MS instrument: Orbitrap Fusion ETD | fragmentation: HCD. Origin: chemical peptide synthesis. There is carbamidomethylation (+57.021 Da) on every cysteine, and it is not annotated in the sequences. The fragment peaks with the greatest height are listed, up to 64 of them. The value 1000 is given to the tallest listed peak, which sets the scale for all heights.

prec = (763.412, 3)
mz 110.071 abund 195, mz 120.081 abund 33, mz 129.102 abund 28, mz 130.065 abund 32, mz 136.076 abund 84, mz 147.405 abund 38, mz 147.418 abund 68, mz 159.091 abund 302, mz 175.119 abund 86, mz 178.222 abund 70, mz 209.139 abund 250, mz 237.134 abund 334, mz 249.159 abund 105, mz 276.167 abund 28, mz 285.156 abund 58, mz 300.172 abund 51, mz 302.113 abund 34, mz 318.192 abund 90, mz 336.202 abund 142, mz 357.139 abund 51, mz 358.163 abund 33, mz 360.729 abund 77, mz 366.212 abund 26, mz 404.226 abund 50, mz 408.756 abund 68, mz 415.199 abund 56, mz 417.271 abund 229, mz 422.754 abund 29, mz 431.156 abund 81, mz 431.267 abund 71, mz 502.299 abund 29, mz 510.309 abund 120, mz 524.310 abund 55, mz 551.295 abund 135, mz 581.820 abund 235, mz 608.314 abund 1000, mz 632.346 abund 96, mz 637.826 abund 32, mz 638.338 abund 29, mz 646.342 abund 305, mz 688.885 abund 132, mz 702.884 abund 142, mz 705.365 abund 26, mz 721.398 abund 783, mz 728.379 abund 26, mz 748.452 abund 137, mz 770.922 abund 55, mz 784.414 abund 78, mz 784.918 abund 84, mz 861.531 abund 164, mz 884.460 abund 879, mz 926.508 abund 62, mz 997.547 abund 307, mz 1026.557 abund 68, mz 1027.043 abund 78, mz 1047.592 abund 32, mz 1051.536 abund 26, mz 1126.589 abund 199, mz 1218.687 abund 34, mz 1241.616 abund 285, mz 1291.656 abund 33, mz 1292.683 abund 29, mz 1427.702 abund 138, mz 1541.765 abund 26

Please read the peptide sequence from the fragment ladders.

The precursor has m/z 763.412 and charge 3+, which gives a neutral mass of 2287.214 Da.

From the C-terminus, the y series, with water plus one proton (19.018) as its origin:
y1 175.119: +156.101 = R
y2 276.167: +101.048 = T
y3 404.226: +128.059 = Q
y4 551.295: +147.069 = F
y5 608.314: +57.019 = G
y6 721.398: +113.084 = L/I
y7 884.460: +163.062 = Y
y8 997.547: +113.087 = L/I
y9 1126.589: +129.042 = E
y10 1241.616: +115.027 = D
y11 1427.702: +186.086 = W
Mass difference, last y ion to MH+: 860.52 = an unread stretch

b ladder (N-terminus first), start = proton (1.007):
b2 237.134: +236.127 = possibly H + V
b3 336.202: +99.068 = V
b 748.452: +412.250 = an unread stretch
b 861.531: +113.079 = L/I
b 1047.592: +186.061 = W

So far the sequence reads {236.127}V{412.250}LWDELYLGFQTR, with masses in place of the unread parts. I and L are not distinguished.

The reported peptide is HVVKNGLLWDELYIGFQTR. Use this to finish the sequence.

236.127 Da is HV, whose residues add up to 236.127.
412.250 Da is KNGL, whose residues add up to 412.243.
Peptide mass: 2287.211 Da (calculated).

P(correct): 0.99
Ion assignments: 110.071 H immonium, 120.081 F immonium, 136.076 Y immonium, 159.091 W immonium, 175.119 y1, 209.139 a2, 237.134 b2, 276.167 y2, 285.156 internal NGL, 300.172 internal LW, 302.113 internal WD, 336.202 b3, 358.163 internal DEL, 366.212 b7-NH3 2+, 404.226 y3, 415.199 internal LWD, 422.754 b8-NH3 2+, 431.156 internal WDE, 431.267 b8 2+, 524.310 b9 2+, 551.295 y4, 581.820 b10 2+, 608.314 y5, 637.826 b11-NH3 2+, 638.338 b11-NH3 2+ isotope, 646.342 b11 2+, 702.884 b12 2+, 721.398 y6, 748.452 b7, 784.414 b13 2+, 784.918 b13 2+ isotope, 861.531 b8, 884.460 y7, 997.547 y8, 1026.557 y17 2+, 1027.043 y17 2+ isotope, 1047.592 b9, 1126.589 y9, 1241.616 y10, 1427.702 y11